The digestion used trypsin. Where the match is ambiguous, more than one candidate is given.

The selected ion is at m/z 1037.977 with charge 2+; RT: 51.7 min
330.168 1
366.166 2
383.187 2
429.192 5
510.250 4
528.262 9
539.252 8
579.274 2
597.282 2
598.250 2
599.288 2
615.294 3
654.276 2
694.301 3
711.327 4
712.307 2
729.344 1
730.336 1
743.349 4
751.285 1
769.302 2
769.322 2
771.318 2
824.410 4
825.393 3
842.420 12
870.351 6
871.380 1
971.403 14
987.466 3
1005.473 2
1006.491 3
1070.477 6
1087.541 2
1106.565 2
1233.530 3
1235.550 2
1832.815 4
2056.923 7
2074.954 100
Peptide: ELGEVSNLYVTTDDGSYGR, 0.99
Molecular formula: C88H135N23O35
Monoisotopic mass: 2073.9491 Da
Backbone bonds with an ion: 12 of 18
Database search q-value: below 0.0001
Residues whose order the peaks leave open: E1-L2, G3-E4, G15-R19
Matched peaks:
539.252,y5
654.276,y6
769.302,y7
870.351,y8
971.403,y9
1070.477,y10
1233.530,y11
1832.815,y17
429.192,b4
528.262,b5
615.294,b6
729.344,b7
842.420,b8
1005.473,b9
751.285,y7-H2O
510.250,b5-H2O
597.282,b6-H2O
711.327,b7-H2O
712.307,b7-NH3
824.410,b8-H2O
825.393,b8-NH3
987.466,b9-H2O
1087.541,b10-NH3